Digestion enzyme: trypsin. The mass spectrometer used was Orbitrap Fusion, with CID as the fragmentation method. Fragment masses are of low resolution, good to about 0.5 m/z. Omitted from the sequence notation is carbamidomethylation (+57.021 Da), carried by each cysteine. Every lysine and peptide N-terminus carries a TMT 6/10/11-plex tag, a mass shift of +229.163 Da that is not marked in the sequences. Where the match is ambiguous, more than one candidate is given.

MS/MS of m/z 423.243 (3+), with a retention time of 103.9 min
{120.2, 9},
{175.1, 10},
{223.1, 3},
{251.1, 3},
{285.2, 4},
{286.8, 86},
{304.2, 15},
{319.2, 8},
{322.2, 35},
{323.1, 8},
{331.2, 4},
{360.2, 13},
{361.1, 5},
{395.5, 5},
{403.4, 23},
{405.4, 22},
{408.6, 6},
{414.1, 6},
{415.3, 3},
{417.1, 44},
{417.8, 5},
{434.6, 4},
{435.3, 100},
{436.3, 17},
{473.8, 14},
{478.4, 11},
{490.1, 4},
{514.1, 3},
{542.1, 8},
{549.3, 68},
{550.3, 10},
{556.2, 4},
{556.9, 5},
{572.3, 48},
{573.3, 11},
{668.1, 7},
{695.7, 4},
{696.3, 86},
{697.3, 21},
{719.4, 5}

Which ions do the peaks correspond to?
175.1 [y1 +R]; 322.2 [y2 +F]; 435.3 [y3 +L]; 572.3 [y4 +H]; 286.8 [y4²⁺]; 719.4 [y5 +F]; 360.2 [y5²⁺]; 331.2 [b1 +T]; 549.3 [b3 +FA]; 696.3 [b4 +F]; 473.8 [b6²⁺ +HL]; 304.2 [y2-H2O]; 120.2 [imm F]; 436.3 [y3 M+1]; 550.3 [b3 M+1]; 573.3 [y4 M+1]; 697.3 [b4 M+1]

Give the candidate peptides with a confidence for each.
TFAFHLFR [secure, 99%]

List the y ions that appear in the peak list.
y1, y2, y3, y4 and y5.

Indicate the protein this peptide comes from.
L-lysine 2 (PAPYR_7699, A0ABQ8UCH3), residues 31 to 38.

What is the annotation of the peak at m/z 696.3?
m/z 696.3 is assigned as b4, that is, the first 4 residues (TFAF), charge 1+.

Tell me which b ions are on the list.
b1, b3, b4 and b6.